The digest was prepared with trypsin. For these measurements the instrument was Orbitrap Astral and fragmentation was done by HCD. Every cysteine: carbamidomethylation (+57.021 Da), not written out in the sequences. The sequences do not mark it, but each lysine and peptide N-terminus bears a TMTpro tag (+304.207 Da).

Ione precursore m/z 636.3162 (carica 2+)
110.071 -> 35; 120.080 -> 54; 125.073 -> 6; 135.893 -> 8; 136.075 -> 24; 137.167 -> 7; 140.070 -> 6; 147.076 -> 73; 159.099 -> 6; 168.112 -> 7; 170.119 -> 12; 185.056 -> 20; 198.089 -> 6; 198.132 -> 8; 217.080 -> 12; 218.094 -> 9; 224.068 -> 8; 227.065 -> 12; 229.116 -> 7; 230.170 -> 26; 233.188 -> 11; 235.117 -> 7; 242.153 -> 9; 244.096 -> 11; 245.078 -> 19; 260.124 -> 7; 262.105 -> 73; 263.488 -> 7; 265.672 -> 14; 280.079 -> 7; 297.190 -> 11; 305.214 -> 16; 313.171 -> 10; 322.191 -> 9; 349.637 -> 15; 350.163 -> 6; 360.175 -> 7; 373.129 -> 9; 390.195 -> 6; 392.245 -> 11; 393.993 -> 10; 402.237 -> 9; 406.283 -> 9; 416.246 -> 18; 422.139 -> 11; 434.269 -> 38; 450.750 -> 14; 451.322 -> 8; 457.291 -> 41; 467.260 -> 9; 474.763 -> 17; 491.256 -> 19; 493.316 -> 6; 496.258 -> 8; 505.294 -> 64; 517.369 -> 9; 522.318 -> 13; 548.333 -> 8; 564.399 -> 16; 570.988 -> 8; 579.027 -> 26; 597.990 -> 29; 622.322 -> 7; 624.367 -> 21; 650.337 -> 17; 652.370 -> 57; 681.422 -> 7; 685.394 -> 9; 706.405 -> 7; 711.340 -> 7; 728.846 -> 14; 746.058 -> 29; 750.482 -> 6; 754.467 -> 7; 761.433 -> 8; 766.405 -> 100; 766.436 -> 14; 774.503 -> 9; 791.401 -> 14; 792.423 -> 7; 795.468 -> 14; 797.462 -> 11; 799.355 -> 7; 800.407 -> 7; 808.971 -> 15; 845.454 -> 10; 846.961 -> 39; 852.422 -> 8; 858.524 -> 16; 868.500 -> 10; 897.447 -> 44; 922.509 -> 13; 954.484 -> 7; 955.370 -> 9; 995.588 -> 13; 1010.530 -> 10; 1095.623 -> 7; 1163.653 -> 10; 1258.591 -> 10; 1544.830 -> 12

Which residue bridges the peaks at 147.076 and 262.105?
Spacing 115.029 -> aspartate (D), residue mass 115.027.

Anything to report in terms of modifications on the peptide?
No modifications to list.

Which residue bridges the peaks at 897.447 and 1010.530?
A difference of 113.083 is observed; it matches leucine or isoleucine (L/I), residue mass 113.084.

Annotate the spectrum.
120.080	Imm-F
147.076	y1
245.078	y2-NH3
262.105	y2
305.214	cleaved tag
505.294	b2
624.367	a3
766.405	b4
897.447	b5
1010.530	b6

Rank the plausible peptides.
* EAFNMIDQ: 0.99